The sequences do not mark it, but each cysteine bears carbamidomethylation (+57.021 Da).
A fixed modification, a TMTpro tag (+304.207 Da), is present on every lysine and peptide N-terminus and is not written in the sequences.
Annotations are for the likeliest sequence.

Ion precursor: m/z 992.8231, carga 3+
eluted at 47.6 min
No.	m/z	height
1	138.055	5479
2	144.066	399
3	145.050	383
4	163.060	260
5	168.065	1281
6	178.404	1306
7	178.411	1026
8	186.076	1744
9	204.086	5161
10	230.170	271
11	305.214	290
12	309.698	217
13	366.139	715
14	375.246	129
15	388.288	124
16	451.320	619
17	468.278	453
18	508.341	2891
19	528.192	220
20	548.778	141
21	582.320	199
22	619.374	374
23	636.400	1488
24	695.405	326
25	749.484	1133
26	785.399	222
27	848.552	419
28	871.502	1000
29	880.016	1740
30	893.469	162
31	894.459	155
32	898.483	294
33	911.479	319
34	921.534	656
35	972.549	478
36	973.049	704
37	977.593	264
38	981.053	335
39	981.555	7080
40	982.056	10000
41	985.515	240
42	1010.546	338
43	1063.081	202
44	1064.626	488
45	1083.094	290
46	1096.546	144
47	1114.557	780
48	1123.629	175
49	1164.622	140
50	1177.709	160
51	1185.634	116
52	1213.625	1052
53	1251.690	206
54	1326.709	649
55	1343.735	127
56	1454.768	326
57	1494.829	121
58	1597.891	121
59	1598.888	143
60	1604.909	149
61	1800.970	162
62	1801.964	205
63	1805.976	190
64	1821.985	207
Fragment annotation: 451.320 [y1], 508.341 [y2], 636.400 [y3], 749.484 [y4], 375.246 [y4^2], 848.552 [y5], 977.593 [y6], 1064.626 [y7], 1177.709 [y8], 468.278 [b1], 582.320 [b2], 695.405 [b3], 911.479 [b5], 1010.546 [b6], 1123.629 [b7], 1251.690 [b8], 619.374 [y3-NH3], 893.469 [b5-H2O], 894.459 [b5-NH3], 138.055 [HexNAc fragment oxonium], 144.066 [HexNAc fragment oxonium], 168.065 [HexNAc-2H2O oxonium], 186.076 [HexNAc-H2O oxonium], 204.086 [HexNAc oxonium], 366.139 [HexHexNAc oxonium], 528.192 [Hex2HexNAc oxonium], 880.016 [Y0^2], 981.555 [Y1^2], 1083.094 [Y2^2], 305.214 [cleaved tag], 982.056 [Y1^2 isotope]
Leading candidate: YN(HexNAc2Hex5)LSEVLQGK at M+1
Estimated probability: 90%
Matched intensity: 78%
Precursor neutral mass: 2975.447 Da (M+1 peak)

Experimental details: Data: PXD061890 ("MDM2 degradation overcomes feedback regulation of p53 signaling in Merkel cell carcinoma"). The sample was obtained from Homo sapiens. Cleavage enzyme: trypsin. Run on Orbitrap Fusion Lumos, fragmented with HCD.